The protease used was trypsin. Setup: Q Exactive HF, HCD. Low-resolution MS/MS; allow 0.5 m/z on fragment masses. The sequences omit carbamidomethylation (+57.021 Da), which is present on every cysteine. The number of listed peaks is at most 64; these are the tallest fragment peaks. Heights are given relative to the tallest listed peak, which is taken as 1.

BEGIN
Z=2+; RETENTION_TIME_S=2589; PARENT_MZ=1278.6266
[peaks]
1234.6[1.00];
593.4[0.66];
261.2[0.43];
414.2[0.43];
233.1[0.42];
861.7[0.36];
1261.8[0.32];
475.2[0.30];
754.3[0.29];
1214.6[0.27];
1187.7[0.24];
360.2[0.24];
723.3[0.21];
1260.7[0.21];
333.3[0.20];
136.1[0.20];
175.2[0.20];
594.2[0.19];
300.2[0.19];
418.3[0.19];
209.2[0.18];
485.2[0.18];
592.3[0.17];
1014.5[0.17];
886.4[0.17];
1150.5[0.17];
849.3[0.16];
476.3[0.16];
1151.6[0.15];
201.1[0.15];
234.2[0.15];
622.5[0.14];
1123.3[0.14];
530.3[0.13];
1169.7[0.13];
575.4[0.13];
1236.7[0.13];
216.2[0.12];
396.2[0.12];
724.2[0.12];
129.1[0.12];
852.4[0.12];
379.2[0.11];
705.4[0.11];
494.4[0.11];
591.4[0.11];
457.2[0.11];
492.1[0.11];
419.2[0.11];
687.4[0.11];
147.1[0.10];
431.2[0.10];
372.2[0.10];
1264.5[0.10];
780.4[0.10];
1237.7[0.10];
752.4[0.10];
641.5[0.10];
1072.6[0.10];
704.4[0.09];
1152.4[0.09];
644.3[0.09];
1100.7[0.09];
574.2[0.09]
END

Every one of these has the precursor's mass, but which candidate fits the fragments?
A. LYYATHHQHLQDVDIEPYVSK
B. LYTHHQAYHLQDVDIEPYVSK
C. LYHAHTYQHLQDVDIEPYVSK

C
b and y ions matched: 10 for A, 10 for B and 14 for C.

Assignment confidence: near certain, 99%
Fragment matches:
m/z 147.1: y1
m/z 234.2: y2
m/z 333.3: y3
m/z 593.4: y5
m/z 414.2: b3
m/z 485.2: b4
m/z 723.3: b6
m/z 886.4: b7
m/z 1014.5: b8
m/z 1151.6: b9
m/z 1264.5: b10
m/z 861.7: b14++
m/z 129.1: y1-H2O
m/z 575.4: y5-H2O
m/z 396.2: b3-H2O
m/z 457.2: a4
m/z 1236.7: a10
m/z 705.4: b6-H2O or y6-NH3
m/z 136.1: Imm-Y
m/z 594.2: y5 isotope
m/z 724.2: b6 isotope
m/z 1152.4: b9 isotope